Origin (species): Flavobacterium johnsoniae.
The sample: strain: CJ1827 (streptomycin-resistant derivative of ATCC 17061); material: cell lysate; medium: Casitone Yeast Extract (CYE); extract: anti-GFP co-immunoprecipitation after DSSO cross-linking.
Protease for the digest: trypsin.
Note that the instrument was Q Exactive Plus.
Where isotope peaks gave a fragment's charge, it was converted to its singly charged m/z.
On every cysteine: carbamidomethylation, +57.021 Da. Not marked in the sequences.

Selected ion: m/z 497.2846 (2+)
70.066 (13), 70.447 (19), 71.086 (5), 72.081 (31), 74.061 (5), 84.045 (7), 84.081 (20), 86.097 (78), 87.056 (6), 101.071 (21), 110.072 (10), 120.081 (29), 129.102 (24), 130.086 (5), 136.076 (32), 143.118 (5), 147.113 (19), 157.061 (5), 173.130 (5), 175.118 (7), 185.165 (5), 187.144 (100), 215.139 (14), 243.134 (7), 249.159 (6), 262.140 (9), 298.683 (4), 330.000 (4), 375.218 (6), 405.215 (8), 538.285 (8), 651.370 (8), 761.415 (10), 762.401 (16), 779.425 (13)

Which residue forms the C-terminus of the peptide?
Lysine (K)

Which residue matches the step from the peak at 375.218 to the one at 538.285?
Gap 163.067: tyrosine (Y), residue mass 163.063.

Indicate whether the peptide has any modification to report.
None to report.

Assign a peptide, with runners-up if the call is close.
TIQLYLDK - firm, 99%

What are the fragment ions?
187.144 is a2, 86.097 is immonium L/I, 136.076 is immonium Y, 129.102 is y1-H2O, 101.071 is immonium Q, 84.081 is immonium K-NH3, 147.113 is y1, 762.401 is y6-NH3, 215.139 is b2, 779.425 is y6, 761.415 is y6-H2O, 262.140 is y2, 538.285 is y4, 405.215 is QLY internal, 651.370 is y5, 84.045 is immonium Q-NH3, 375.218 is y3, 74.061 is a1, 130.086 is y1-NH3

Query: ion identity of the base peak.
Ion: a2. m/z: 187.144. Corresponds to the first 2 residues (TI), charge 1+, minus CO.

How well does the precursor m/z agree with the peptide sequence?
The calculated m/z is 497.2844, so the error is +0.4 ppm.

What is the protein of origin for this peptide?
Alpha-2-macroglobulin family protein (SAMN05444388_103406, A0A1M5LCA2), residues 1737 to 1744.

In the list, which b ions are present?
b2.